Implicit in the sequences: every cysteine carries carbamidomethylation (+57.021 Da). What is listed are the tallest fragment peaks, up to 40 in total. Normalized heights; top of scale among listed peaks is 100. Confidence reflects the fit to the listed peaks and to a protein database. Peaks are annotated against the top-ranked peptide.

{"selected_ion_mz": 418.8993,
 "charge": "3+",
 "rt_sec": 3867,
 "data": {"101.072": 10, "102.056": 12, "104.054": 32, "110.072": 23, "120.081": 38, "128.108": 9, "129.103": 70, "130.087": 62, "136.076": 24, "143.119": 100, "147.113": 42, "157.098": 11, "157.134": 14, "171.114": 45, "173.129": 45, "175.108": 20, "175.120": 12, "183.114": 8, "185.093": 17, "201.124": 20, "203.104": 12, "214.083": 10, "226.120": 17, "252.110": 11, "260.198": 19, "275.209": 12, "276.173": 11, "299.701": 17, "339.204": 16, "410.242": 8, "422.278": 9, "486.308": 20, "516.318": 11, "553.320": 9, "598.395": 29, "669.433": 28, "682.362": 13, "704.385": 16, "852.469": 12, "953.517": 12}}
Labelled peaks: 147.113 y1+, 275.209 y2+, 422.278 y3+, 553.320 y4+, 682.362 y5+, 852.469 y7+, 953.517 y8+, 203.104 b2+, 129.103 y1-H2O+, 130.087 y1-NH3+, 185.093 b2-H2O+, 175.108 a2+, 102.056 imm(E), 104.054 imm(M), 120.081 imm(F)
Sequence: TTVTGIEMFKK
Estimated confidence: 99%
Alternatives: none
Elemental formula: C56H95N13O17S
Calculated mass: 1253.6690 Da
Explained intensity: 41%
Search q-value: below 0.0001
Protein match: Elongation factor Tu (TUF1, Q5ABC3)
Protein's organism: Candida albicans
Neutral mass: 1253.676 Da
Residues whose order the peaks leave open: G5-I6

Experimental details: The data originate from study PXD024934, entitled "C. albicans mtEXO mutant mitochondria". The sample comes from Candida albicans. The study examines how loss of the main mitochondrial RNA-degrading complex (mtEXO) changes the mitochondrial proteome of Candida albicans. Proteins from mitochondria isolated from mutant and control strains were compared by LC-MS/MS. Sample details: material: isolated mitochondria; extract: FASP trypsin digest. Proteins were digested with trypsin. Recorded with HCD fragmentation (instrument: LTQ Orbitrap Elite).